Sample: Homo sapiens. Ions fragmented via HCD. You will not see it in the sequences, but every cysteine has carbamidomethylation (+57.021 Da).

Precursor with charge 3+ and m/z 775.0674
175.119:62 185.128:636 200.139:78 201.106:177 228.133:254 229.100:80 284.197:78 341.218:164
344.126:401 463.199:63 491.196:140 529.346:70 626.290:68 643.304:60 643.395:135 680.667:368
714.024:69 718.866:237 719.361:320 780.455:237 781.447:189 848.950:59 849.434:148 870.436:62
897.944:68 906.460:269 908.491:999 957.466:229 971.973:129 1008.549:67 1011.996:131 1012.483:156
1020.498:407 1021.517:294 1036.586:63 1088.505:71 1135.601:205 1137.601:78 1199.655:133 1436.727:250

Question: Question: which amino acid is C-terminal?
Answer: Arginine, symbol R.

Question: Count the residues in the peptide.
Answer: 20 amino acid residues.

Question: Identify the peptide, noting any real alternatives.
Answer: ALVPMDFLGNQEDIHNLQLR, very strong

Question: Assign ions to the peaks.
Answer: 175.119 y1, 185.128 b2, 284.197 b3, 344.126 internal-PMD, 491.196 internal-PMDF, 529.346 y4, 643.395 y5, 680.667 y17³⁺, 718.866 y12²⁺, 719.361 y12²⁺ isotope, 780.455 y6, 848.950 y14²⁺, 906.460 y15²⁺, 971.973 y16²⁺, 1008.549 y8, 1011.996 y17-NH3²⁺, 1020.498 y17²⁺, 1137.601 y9, 1436.727 y12